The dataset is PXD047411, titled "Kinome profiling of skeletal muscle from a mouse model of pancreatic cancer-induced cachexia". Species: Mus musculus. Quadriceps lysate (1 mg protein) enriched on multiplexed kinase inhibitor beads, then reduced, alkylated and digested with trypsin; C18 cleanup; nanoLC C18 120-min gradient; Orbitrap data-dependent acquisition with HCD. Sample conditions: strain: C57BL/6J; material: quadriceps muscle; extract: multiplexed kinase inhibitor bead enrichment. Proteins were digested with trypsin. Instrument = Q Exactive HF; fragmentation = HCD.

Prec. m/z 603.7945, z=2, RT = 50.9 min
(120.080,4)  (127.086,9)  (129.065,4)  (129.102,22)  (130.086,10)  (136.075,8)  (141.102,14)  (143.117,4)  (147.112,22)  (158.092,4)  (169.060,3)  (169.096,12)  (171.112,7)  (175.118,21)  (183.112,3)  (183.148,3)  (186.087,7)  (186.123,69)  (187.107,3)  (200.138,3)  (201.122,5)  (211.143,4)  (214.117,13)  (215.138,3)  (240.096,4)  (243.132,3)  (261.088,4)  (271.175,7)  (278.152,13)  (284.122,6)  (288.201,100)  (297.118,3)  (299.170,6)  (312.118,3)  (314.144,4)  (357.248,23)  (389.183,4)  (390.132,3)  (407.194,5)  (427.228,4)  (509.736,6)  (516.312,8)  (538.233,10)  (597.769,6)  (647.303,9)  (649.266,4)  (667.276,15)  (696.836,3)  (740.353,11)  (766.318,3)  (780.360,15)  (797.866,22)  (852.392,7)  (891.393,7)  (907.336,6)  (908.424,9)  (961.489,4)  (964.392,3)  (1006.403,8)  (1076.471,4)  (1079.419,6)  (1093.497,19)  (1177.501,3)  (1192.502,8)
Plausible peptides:
1. IGQQIEMEMK, 99%
Modifications: none
Formula: C50H87N13O17S2
Calculated mass: 1205.5784 Da
Precursor mass error: -3.3 ppm
Share of listed intensity explained: 31%
Species: Mus musculus
Residues the ladder does not order: none
Ions assigned: 129.10 (y1-H2O); 147.11 (y1); 1093.50 (y9); 780.36 (y6); 667.28 (y5); 278.15 (y2); 538.23 (y4); 130.09 (y1-NH3); 908.42 (y7); 891.39 (y7-NH3); 171.11 (b2); 271.18 (a3); 299.17 (b3); 509.74 (y8-H2O^2); 407.19 (y3); 389.18 (y3-H2O); 1076.47 (y9-NH3); 314.14 (internal GQQ); 649.27 (y5-H2O); 427.23 (b4); 143.12 (a2); 390.13 (internal EME)